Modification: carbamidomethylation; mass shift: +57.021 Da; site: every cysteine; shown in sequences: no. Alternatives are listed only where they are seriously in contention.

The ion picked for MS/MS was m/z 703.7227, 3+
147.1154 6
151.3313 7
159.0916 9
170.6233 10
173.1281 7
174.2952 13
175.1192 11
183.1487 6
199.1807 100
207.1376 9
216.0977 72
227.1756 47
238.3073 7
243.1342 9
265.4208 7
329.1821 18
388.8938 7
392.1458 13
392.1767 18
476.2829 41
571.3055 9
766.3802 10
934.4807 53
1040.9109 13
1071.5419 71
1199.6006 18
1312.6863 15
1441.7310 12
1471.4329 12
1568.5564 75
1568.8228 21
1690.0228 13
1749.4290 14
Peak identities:
- 175.1192: y1
- 476.2829: y4
- 934.4807: y8
- 1071.5419: y9
- 1199.6006: y10
- 1312.6863: y11
- 1441.7310: y12
- 227.1756: b2
- 199.1807: a2
- 216.0977: int. SQ
- 243.1342: int. LE
- 329.1821: int. ISQ
Candidates, best first:
  LISQILELQHTLEDLSTR (prob. 0.90)
Modified residues: none | Elemental formula: C92H157N25O31 | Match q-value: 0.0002 | Observed mass: 2108.146 Da

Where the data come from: Organism: Schistosoma mansoni. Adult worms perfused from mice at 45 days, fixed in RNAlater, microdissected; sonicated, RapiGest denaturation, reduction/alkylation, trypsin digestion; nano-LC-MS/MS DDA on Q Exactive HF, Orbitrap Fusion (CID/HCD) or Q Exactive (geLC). Proteins were proteolysed with trypsin.